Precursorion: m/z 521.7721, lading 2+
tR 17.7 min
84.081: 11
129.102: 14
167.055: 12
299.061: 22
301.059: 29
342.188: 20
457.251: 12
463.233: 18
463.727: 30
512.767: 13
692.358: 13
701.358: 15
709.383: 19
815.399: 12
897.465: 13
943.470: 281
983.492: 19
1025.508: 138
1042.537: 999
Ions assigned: 701.36 is y6, 815.40 is y7 +N, 342.19 is b3 +RAN, 709.38 is b6 +PNR, 463.23 is b8 2+ +SE, 692.36 is b6-NH3, 512.77 is p-H2O 2+, 1042.54 is p
Potential peptides:
1. RANPNRSEV, fairly high, 90%
Mods: none
Molecular formula: C41H71N17O15
Theoretical neutral mass: 1041.5316 Da
Error: -1.8 ppm
Source protein: Nonsense-mediated mRNA decay factor SMG7 (SMG7, Q92540)
Residues: 79-87
Precursor neutral mass: 1041.530 Da
Order not shown by the fragments: R1-A2, P4-R6, S7-E8

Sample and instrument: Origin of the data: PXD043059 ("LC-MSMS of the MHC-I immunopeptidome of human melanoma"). Sample origin: Homo sapiens. The sample: extract: MHC class I immunoprecipitated peptides. The experiment did not involve protease digestion of the sample. Instrument of acquisition: orbitrap.